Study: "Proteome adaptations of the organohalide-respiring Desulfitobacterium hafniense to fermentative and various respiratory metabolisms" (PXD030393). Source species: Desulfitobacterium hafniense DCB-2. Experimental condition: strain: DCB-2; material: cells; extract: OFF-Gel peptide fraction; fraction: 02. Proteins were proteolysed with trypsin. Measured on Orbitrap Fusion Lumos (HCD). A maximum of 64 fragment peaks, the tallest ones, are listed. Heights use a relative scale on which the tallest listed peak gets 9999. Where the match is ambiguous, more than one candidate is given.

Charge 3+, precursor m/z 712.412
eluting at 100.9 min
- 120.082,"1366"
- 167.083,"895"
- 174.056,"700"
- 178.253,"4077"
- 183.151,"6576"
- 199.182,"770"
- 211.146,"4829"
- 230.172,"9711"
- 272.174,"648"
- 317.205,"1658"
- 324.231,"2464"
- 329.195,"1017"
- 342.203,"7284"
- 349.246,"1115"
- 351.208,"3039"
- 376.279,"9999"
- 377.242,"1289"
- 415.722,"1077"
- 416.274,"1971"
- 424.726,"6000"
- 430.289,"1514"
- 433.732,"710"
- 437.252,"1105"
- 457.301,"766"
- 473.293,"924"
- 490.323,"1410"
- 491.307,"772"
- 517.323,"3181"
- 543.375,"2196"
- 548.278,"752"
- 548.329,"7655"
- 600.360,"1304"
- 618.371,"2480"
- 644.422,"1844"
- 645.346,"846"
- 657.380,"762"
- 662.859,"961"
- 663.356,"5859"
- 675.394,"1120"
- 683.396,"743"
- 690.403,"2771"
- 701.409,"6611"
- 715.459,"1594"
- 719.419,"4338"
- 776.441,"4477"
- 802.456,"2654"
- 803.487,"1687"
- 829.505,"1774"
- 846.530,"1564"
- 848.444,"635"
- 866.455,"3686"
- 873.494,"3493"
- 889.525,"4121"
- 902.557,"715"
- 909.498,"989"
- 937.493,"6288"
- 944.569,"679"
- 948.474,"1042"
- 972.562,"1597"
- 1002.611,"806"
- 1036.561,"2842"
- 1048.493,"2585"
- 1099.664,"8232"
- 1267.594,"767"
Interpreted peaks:
mz,ion
376.279,y(1)
491.307,y(2)
548.329,y(3)
663.356,y(4)
776.441,y(5)
889.525,y(6)
1002.611,y(7)
1099.664,y(8)
317.205,b(1)
416.274,b(2)
517.323,b(3)
618.371,b(4)
719.419,b(5)
866.455,b(6)
937.493,b(7)
1036.561,b(8)
473.293,y(2)-H2O
645.346,y(4)-H2O
600.360,b(4)-H2O
701.409,b(5)-H2O
802.456,b(6)-CH4SO
848.444,b(6)-H2O
873.494,b(7)-CH4SO
972.562,b(8)-CH4SO
909.498,a(7)
183.151,int PI-CO
211.146,int PI
324.231,int PIL
342.203,int LLD
230.172,cleaved tag
ID: (+229.16)-SVTTTM(+15.99)AVPILLDGDK(+229.16) (confident, 99%)
Mods: a TMT 6/10/11-plex tag on the N-terminus, oxidation on M6 and a TMT 6/10/11-plex tag on K16
Monoisotopic mass: 2134.1961 Da
Matched intensity: 70%
Stretches of unproven order: none